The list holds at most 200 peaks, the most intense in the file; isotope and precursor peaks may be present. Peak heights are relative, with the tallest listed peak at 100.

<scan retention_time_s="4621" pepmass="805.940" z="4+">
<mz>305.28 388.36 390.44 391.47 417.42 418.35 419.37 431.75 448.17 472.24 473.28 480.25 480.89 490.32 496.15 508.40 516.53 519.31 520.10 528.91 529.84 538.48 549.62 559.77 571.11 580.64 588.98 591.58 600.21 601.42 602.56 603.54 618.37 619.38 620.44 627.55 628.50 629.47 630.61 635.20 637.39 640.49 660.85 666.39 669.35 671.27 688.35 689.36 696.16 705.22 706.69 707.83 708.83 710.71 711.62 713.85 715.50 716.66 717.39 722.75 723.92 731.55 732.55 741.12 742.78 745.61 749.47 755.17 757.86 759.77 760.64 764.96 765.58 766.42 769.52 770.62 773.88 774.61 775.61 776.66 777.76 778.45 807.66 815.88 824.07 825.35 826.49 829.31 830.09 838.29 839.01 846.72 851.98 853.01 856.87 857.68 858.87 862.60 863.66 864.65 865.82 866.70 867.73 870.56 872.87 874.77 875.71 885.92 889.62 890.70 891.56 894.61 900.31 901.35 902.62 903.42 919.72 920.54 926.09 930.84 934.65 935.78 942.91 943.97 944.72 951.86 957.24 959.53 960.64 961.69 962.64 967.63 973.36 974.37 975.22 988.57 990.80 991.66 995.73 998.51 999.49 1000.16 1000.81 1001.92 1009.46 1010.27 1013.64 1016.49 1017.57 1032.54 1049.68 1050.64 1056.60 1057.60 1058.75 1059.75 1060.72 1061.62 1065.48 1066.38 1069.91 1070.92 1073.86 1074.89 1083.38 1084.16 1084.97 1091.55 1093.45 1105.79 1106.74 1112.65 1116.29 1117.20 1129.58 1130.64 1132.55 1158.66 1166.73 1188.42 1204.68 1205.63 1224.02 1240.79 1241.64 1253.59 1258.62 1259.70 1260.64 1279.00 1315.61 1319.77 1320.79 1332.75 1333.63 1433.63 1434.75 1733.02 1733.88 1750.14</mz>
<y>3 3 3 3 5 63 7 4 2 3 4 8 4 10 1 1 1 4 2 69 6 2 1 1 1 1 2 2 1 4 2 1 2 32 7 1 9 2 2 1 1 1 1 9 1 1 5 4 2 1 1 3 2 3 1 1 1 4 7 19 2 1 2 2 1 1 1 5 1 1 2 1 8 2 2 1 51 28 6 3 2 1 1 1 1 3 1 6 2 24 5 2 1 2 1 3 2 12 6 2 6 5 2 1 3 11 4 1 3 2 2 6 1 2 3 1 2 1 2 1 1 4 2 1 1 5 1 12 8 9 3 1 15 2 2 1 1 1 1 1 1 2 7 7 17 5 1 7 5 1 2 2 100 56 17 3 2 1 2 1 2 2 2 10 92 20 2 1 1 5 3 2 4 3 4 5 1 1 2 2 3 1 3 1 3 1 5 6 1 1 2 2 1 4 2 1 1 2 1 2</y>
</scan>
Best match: (itraq8)-IPLFNTDVDNLEGK(itraq8)PPPVFASEGR
Estimated probability: 99%
Also possible: nothing close
Monoisotopic mass: 3219.7389 Da | Explained intensity: 52% | Bonds covered: 14 of 23 | Observed mass: 3219.731 Da
Annotated peaks: 390.44 (a1); 418.35 (b1); 419.37 (b1 13C); 431.75 (y8(2+)); 519.31 (y5); 528.91 (y10(2+)); 628.50 (b3); 629.47 (b3 13C); 666.39 (y6); 773.88 (y12(2+)); 838.29 (y13(2+)); 862.60 (y8); 863.66 (y8 13C); 889.62 (b5); 890.70 (b5 13C); 894.61 (y14(2+)); 959.53 (y9); 960.64 (y9 13C); 1009.46 (y16(2+)); 1056.60 (y10); 1057.60 (y10 13C); 1074.89 (b14-NH3(2+)); 1083.38 (b14(2+)); 1105.79 (b7); 1106.74 (b7 13C); 1116.29 (y18(2+)); 1166.73 (y19(2+)); 1204.68 (b8); 1205.63 (b8 13C)

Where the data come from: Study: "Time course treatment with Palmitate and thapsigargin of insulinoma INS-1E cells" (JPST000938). The sample is from Rattus rattus. Conditions of this sample: material: INS-1E insulinoma cells; strain: INS-1E. Digestion was done with trypsin. Fragment spectra were generated by CID and measured on LTQ Orbitrap Velos. Fragments were measured at unit resolution, so match them within 0.5 m/z.